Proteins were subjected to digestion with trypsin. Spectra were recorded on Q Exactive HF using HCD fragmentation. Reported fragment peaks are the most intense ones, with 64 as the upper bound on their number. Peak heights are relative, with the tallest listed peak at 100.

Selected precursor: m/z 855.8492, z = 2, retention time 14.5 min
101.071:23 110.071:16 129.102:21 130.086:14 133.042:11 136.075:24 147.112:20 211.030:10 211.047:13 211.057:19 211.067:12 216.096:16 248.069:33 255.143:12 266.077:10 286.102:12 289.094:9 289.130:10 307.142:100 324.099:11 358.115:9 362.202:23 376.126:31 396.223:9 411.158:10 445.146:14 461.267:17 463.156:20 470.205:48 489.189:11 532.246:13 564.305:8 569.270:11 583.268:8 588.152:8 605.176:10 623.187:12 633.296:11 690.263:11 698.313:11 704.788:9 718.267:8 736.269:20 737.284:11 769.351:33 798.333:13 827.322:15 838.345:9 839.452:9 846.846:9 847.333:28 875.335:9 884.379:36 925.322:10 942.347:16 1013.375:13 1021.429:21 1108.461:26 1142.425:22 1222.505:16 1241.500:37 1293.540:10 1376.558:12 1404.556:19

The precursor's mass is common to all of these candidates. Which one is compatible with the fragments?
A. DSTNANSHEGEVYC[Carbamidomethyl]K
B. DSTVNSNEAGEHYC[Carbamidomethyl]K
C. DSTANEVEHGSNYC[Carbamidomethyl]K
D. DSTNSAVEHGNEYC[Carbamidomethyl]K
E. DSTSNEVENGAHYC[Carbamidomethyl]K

It is A, DSTNANSHEGEVYC[Carbamidomethyl]K. b and y ions matched: 18 for A, 7 for B, 8 for C, 7 for D and 6 for E.

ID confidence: 0.98
Fragment ions: 110.07: Imm-H, 129.10: y1-H2O+, 130.09: y1-NH3+, 133.04: Imm-C(cam), 136.08: Imm-Y, 147.11: y1+, 216.10: internal TN, 286.10: b3-H2O+, 289.13: y2-H2O+, 307.14: y2+, 324.10: internal YC[Carbamidomethyl], 411.16: internal SHEG, 470.21: y3+, 489.19: b5+, 569.27: y4+, 690.26: b7+, 698.31: y5+, 798.33: y14++, 827.32: b8+, 846.85: p-H2O++, 847.33: p-NH3++, 884.38: y7+, 1013.38: b10+, 1021.43: y8+, 1108.46: y9+, 1142.43: b11+, 1222.51: y10+, 1241.50: b12+, 1293.54: y11+, 1376.56: a13+, 1404.56: b13+